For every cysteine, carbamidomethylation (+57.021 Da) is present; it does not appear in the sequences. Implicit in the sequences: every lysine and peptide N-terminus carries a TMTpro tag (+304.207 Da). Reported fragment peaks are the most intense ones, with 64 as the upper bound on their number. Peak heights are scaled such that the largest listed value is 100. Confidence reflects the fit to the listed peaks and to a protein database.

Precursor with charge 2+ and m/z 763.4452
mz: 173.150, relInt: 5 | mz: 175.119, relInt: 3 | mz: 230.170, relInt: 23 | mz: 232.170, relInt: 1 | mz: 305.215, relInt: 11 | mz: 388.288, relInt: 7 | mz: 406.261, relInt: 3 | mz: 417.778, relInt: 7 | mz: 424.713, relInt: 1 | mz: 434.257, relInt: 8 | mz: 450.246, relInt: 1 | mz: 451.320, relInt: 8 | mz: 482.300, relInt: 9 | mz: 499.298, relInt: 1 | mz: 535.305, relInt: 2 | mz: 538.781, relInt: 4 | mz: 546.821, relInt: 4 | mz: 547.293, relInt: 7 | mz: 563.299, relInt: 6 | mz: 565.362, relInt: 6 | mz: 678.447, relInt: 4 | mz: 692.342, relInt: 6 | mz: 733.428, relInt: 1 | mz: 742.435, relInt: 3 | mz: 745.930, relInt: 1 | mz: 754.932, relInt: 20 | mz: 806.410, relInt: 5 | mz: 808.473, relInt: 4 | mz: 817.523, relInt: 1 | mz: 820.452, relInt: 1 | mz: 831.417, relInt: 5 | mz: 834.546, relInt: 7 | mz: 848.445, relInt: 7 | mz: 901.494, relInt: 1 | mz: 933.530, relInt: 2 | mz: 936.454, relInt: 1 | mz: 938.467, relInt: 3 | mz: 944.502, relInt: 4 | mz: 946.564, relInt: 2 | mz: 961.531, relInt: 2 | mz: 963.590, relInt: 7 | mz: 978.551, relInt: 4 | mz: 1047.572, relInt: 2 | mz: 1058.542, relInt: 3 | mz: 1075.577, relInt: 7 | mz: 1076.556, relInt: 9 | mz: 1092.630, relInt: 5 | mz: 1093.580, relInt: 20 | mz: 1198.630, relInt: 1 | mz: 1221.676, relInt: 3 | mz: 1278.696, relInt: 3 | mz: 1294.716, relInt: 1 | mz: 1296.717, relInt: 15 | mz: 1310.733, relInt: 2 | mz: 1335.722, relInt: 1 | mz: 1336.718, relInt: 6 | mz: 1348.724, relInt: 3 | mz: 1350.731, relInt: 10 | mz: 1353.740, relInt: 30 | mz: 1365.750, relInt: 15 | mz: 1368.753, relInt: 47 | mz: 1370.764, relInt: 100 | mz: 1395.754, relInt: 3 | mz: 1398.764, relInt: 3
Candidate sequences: {"EEERLNK": "99%"}
Modifications: only the fixed ones
Molecular formula: C53[13C]14H114N14[15N]4O21
Monoisotopic mass: 1524.8757 Da
Precursor error: +0.1 ppm
Cleavages seen: 6 of 6
Species: Homo sapiens
Stretches of unproven order: none
Ions assigned:
305.22 tag ion
406.26 a1
417.78 y4^2
434.26 b1
451.32 y1
482.30 y5^2
535.31 a2
546.82 y6^2
563.30 b2
565.36 y2
678.45 y3
692.34 b3
754.93 p-17^2
817.52 y4-17
820.45 a4
831.42 b4-17
834.55 y4
848.45 b4
933.53 a5
944.50 b5-17
946.56 y5-17
961.53 b5
963.59 y5
1047.57 a6
1058.54 b6-17
1075.58 b6
1092.63 y6

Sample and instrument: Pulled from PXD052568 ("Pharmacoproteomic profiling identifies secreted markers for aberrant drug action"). Sampled organism(s): Homo sapiens. Experimental condition: strain: HepaRG. The peptides result from digestion with trypsin.